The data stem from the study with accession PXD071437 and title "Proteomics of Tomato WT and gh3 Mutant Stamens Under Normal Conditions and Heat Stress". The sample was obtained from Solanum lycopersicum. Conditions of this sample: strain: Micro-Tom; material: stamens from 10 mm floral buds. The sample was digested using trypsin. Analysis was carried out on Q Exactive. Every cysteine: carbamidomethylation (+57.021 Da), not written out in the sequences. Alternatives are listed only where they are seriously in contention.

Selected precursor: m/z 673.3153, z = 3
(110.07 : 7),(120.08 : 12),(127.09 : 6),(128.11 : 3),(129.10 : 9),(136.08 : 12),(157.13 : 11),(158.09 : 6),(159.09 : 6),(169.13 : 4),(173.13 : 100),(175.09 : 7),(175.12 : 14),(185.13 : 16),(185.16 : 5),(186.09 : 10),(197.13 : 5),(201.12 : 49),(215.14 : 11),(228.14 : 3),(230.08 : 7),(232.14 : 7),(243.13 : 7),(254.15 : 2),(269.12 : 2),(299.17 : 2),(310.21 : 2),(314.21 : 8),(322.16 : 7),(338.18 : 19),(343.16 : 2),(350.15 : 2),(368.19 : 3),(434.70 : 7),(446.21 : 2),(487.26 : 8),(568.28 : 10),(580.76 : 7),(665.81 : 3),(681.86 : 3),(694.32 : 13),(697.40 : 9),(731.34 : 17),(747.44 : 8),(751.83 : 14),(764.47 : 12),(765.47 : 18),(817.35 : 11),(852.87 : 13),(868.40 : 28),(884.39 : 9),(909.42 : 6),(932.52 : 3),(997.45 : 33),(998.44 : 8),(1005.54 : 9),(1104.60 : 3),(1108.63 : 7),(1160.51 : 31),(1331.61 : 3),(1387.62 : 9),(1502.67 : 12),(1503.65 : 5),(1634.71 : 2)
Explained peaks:
y1	175.12
y2	338.18
y4	568.28
y5	731.34
y6	868.40
y6 2+	434.70
y8	1160.51
y8 2+	580.76
y10 2+	665.81
y11	1387.62
y11 2+	694.32
y12	1502.67
y12 2+	751.83
y13 2+	817.35
y14 2+	852.87
y15 2+	909.42
b2	201.12
b3	314.21
y1-NH3	158.09
a2	173.13
internal IA-CO	157.13
internal IA	185.13
internal GGL	228.14
internal DGG	230.08
internal DGGL	343.16
imm H	110.07
imm Y	136.08
What it could be:
1. TVIAMDGGLYEHYTEYR [0.99]
Molecular formula: C90H132N22O29S | Error: -0.5 ppm | Share of listed intensity explained: 63% | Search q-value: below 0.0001